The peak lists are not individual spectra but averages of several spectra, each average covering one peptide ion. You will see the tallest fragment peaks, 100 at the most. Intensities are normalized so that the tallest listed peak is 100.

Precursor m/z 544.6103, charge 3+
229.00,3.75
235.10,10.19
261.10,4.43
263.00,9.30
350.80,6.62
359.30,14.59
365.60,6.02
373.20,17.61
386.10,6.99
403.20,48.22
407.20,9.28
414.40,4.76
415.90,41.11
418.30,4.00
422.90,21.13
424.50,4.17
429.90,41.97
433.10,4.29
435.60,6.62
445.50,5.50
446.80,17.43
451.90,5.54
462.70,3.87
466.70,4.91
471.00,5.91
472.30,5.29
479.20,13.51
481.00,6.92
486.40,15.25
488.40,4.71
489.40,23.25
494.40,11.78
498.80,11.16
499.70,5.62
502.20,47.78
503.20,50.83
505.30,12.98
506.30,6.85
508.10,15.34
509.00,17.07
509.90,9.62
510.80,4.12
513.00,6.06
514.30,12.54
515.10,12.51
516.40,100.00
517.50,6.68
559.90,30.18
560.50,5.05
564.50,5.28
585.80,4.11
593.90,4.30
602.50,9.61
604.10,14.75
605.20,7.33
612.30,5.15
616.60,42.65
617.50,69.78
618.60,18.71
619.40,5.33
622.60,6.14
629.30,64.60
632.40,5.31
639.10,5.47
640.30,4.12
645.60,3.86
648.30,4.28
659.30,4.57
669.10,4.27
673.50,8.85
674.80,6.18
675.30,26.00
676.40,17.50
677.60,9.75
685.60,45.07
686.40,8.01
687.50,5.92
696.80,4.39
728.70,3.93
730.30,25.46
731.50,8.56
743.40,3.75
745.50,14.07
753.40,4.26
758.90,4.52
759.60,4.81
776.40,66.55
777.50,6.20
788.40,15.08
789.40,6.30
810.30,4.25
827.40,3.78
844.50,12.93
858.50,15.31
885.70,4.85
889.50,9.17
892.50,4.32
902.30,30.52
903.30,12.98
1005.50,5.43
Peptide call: DFLEVALNIDPEEK - 0.99
Mods: none
Theoretical neutral mass: 1630.8090 Da
Bonds covered: 9 of 13
Protein: Probable asparagine synthetase [glutamine-hydrolyzing] (asn1, P78753)
Position in protein: 415-428
Order not shown by the fragments: V5-A6, P11-K14
Marked peaks: 629.30 is y11^2+, 502.20 is y4, 685.60 is y12^2+, 902.30 is b8, 675.30 is b6, 730.30 is y6, 422.90 is y7^2+, 508.10 is b9^2+, 788.40 is b7, 479.20 is y8^2+, 505.30 is b4, 903.30 is b8 iso1, 844.50 is y7, 235.10 is a2, 263.00 is b2, 789.40 is b7 iso1, 758.90 is y13^2+

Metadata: The sample comes from Schizosaccharomyces pombe. The data were collected using CID fragmentation. Fragments were measured at unit resolution, so match them within 0.5 m/z.